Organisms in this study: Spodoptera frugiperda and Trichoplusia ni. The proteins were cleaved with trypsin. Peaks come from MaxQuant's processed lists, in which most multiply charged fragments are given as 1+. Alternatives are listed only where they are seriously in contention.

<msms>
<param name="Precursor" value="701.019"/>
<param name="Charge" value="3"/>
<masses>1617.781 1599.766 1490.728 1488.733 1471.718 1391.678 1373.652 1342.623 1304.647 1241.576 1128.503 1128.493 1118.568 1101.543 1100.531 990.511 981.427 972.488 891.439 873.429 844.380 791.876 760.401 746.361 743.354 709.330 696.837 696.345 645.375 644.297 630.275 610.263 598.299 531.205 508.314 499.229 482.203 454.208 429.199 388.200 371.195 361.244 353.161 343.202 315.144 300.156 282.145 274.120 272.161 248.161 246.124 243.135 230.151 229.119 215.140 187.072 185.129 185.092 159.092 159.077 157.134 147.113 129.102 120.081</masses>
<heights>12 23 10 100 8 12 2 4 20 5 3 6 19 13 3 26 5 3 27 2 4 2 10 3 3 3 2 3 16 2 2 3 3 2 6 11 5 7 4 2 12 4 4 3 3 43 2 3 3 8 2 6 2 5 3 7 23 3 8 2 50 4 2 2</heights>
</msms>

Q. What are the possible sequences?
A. ALDAIEPSWQVMDHFLTK
How sure: 99%

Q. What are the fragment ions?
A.
* 147.11 = y1 +K
* 248.16 = y2 +T
* 361.24 = y3 +L
* 508.31 = y4 +F
* 645.38 = y5 +H
* 760.40 = y6 +D
* 891.44 = y7 +M
* 990.51 = y8 +V
* 1118.57 = y9 +Q
* 1304.65 = y10 +W
* 1391.68 = y11 +S
* 696.35 = y11++
* 1488.73 = y12 +P
* 1617.78 = y13 +E
* 185.13 = b2 +AL
* 300.16 = b3 +D
* 371.20 = b4 +A
* 129.10 = y1-H2O
* 230.15 = y2-H2O
* 873.43 = y7-H2O
* 1101.54 = y9-NH3
* 1471.72 = y12-NH3
* 1599.77 = y13-H2O
* 282.15 = b3-H2O
* 157.13 = a2
* 272.16 = a3
* 159.08 = int(DA-CO)
* 185.09 = int(PS)
* 187.07 = int(DA)
* 215.14 = int(LT)
* 229.12 = int(LD)
* 243.14 = int(IE)
* 246.12 = int(SW-CO)
* 274.12 = int(SW)
* 315.14 = int(WQ)
* 429.20 = int(DAIE)
* 499.23 = int(PSWQ)
* 531.21 = int(MDHF)
* 598.30 = int(PSWQV)
* 120.08 = immonium F
* 159.09 = immonium W

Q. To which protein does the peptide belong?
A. Aminopeptidase (LOC113497103, A0A7E5VVH8, Trichoplusia ni), residues 400 to 417.

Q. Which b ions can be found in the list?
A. b2, b3 and b4.